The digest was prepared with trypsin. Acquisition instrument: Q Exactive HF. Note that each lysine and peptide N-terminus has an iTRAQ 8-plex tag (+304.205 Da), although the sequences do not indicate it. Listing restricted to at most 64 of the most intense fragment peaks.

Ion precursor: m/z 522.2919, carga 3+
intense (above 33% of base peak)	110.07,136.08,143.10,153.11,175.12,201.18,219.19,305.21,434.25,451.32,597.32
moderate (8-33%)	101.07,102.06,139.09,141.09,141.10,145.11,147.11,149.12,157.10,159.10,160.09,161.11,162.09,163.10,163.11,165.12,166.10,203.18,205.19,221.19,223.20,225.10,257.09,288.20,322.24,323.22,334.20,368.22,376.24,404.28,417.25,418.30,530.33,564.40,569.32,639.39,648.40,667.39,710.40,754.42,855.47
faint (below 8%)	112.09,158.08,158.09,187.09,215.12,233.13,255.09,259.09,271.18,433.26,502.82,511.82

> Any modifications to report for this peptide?
No, there is none to report.

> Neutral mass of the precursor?
The expression (m/z − 1.00728) × 3 evaluates to 1563.854 Da.

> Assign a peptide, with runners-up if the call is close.
EYLTSHLEIR
ID confidence: 99%

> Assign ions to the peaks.
102.06 immonium E, 110.07 immonium H, 112.09 immonium R-NH3, 136.08 immonium Y, 158.09 y_1-NH3, 175.12 y_1, 271.18 y_2-NH3, 288.20 y_2, 305.21 whole tag, 334.20 y_5(2+), 417.25 y_3, 434.25 b_1, 530.33 y_4, 569.32 a_2, 597.32 b_2, 667.39 y_5, 710.40 b_3, 754.42 y_6, 855.47 y_7

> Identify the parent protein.
Nck-associated protein 1 (A0A3Q1EBW8), residues 704 to 713; it is shared, with other genes numbering 2.

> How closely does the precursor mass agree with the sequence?
Theoretical m/z = 522.2927, thus error = -1.6 ppm.

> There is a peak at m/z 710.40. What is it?
The m/z 710.40 peak is b_3, meaning the first 3 residues (EYL), charge 1+.